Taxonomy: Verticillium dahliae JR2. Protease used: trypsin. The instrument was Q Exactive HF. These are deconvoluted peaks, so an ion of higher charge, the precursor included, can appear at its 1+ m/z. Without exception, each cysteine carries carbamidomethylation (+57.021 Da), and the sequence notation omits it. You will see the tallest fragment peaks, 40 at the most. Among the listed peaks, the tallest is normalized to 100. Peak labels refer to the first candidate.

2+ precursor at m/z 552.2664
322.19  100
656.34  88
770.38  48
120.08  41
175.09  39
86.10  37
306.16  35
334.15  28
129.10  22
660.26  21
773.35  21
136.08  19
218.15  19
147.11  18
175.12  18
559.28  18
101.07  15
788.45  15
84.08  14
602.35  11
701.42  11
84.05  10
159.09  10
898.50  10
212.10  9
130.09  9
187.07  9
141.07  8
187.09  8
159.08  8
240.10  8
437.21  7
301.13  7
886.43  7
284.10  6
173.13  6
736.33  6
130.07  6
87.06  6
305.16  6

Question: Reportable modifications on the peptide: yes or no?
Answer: None.

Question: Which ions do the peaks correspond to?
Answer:
84.05	imm. E-H2O
87.06	imm. N
120.08	imm. F
159.09	imm. W
175.12	y1
306.16	a2
334.15	b2
559.28	y5
656.34	y6
770.38	y7

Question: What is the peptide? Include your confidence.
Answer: FWNPPASER
P(correct): 0.98
Close rivals: none

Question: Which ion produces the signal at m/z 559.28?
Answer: The identity of the m/z 559.28 peak is y5: the last 5 residues (PASER), charge 1+.

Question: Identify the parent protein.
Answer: 1,4-alpha-glucan-branching enzyme (BJF96_g6249, A0A2J8DY59), residues 178 to 186.

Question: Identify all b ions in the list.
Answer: b2.

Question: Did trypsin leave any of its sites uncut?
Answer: The peptide contains none.